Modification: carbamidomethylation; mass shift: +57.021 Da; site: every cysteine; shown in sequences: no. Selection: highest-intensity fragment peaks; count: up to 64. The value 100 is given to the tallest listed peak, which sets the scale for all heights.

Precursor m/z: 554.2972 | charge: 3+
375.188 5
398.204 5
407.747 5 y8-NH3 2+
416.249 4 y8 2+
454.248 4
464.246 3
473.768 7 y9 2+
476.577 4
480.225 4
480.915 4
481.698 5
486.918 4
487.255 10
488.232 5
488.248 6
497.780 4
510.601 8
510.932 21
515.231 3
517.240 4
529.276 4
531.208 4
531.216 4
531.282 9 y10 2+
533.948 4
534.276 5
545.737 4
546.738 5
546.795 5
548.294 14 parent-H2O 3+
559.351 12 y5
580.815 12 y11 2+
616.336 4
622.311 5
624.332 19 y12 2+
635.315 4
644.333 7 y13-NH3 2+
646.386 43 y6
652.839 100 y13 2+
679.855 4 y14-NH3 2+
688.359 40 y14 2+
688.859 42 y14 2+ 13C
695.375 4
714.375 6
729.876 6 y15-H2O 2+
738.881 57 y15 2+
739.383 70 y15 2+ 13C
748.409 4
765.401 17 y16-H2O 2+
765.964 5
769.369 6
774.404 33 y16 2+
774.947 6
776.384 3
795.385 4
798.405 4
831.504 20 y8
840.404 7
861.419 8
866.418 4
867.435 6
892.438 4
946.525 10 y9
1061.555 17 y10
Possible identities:
#1 IATAGSVDDGKSTLIGR, 99%
Modified residues: none
Monoisotopic mass: 1659.8792 Da
Precursor error: -5.6 ppm
Backbone bonds with an ion: 11 of 16
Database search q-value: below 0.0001
Neutral mass: 1659.870 Da

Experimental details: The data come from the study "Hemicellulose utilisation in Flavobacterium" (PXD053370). Species sampled: Flavobacterium sp. F52. Conditions of this sample: strain: DSM2064 (UW101); material: whole cells; medium: minimal A medium with xyloglucan. The digestion used trypsin. The instrument was Orbitrap Fusion.